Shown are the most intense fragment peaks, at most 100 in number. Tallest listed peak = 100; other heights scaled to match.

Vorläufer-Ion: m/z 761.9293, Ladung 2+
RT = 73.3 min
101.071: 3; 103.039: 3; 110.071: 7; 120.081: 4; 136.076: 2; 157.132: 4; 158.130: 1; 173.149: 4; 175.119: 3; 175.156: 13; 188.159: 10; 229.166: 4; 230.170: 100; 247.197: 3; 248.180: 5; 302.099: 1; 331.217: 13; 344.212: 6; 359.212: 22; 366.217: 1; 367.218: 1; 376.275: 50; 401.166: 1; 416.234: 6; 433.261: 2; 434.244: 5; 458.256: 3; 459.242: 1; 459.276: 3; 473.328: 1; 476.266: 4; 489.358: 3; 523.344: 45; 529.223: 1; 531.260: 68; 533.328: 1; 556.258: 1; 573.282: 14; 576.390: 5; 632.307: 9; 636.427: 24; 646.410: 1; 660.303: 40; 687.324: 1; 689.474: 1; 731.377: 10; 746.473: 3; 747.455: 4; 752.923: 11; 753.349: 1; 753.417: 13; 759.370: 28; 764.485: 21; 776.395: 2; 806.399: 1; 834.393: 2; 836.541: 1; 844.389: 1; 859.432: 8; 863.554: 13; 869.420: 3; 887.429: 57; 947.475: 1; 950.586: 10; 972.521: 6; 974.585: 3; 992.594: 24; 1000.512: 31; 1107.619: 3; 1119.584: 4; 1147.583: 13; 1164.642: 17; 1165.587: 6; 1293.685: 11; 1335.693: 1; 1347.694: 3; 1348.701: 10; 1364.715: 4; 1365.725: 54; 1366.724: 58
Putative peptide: [+229.1629]-EGDEVQIFK[+229.1629] [99%]
Molecular formula: C63[13C]8H113N13[15N]2O21
Theoretical neutral mass: 1521.8445 Da
Precursor error: -0.3 ppm
Backbone bonds with an ion: 8 of 8
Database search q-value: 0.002
Precursor neutral mass: 1521.844 Da
Residues whose order the peaks leave open: none
Assigned peaks: 101.07 immonium Q, 120.08 immonium F, 230.17 cleaved tag, 302.10 internal-GDE, 331.22 a(1), 359.21 b(1), 376.28 y(1), 401.17 internal-GDEV, 416.23 b(2), 523.34 y(2), 531.26 b(3), 632.31 a(4), 636.43 y(3), 660.30 b(4), 731.38 a(5), 746.47 y(4)-H2O, 747.46 y(4)-NH3, 752.92 p-H2O^2, 753.42 p-NH3^2, 759.37 b(5), 764.49 y(4), 859.43 a(6), 863.55 y(5), 869.42 b(6)-H2O, 887.43 b(6), 972.52 a(7), 974.59 y(6)-H2O, 992.59 y(6), 1000.51 b(7), 1107.62 y(7), 1119.58 a(8), 1147.58 b(8), 1164.64 y(8)

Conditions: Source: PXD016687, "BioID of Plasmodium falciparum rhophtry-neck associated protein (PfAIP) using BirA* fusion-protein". Taxonomy: Plasmodium falciparum. Experimental condition: material: schizont-infected erythrocytes; genotype: PfAIP-2xFKBP-GFP with mCherry-FRB-BirA* ligase; extract: streptavidin enrichment of biotinylated proteins; method: TMT labelling, nanoLC-MS/MS Q Exactive Plus, positive DDA; mixed samples: rapalog-treated and untreated. Proteolysis: trypsin.